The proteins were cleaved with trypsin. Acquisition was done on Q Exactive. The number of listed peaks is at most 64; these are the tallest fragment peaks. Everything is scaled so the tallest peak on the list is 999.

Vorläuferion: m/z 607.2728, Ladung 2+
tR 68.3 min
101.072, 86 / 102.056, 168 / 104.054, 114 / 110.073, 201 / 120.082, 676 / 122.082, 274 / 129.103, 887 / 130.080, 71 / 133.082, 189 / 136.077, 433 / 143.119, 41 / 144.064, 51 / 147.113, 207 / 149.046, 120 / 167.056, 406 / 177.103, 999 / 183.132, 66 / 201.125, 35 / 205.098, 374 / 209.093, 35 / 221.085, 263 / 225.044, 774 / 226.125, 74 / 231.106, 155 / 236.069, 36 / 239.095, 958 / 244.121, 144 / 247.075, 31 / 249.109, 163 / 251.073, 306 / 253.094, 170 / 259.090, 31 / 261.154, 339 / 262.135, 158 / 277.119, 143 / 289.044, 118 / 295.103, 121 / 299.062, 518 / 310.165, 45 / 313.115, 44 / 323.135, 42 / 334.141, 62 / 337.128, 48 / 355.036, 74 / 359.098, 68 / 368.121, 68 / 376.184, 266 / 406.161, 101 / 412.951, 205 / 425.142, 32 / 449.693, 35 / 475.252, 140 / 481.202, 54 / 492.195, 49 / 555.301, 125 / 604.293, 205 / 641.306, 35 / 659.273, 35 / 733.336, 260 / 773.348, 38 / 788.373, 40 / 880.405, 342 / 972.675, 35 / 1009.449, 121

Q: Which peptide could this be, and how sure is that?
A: GFEFEEVDNK [99%]

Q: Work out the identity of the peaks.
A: imm E (102.056); imm F (120.082); y1-H2O (129.103); y1 (147.113); a2 (177.103); b2 (205.098); y2 (261.154); b3 (334.141); y3 (376.184); int. EFE (406.161); y4 (475.252); b4 (481.202); y5 (604.293); y6 (733.336); y7 (880.405); y8 (1009.449)

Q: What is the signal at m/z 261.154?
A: The signal at m/z 261.154 corresponds to y2, namely the last 2 residues (NK), charge 1+.